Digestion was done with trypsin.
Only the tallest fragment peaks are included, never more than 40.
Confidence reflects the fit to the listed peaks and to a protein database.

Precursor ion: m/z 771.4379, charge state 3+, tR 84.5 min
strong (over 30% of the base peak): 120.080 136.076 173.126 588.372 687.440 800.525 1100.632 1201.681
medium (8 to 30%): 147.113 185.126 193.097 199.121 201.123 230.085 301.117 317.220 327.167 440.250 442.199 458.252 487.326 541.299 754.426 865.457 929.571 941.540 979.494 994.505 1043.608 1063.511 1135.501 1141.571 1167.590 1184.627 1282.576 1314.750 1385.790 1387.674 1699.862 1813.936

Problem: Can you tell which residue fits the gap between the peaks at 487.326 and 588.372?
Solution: The gap is 101.046, which matches threonine (T), residue mass 101.048.

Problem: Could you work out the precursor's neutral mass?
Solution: 2311.292 Da, calculated as (m/z − 1.00728) × 3.

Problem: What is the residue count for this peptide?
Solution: A total of 24 residues.

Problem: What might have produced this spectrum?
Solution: SIGSLPTSLAAITGNEIVTGLGIK (prob. 99%)

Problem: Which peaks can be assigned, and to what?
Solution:
y1	147.113
y3	317.220
y5	487.326
y6	588.372
y7	687.440
y8	800.525
y9	929.571
y10	1043.608
y11	1100.632
y12	1201.681
y13	1314.750
y14	1385.790
b2	201.123
b4-18	327.167
b5-18	440.250
a2	173.126
int PTSLAA	541.299

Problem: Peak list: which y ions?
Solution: y1, y3, y5, y6, y7, y8, y9, y10, y11, y12, y13 and y14.

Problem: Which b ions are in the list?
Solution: b2.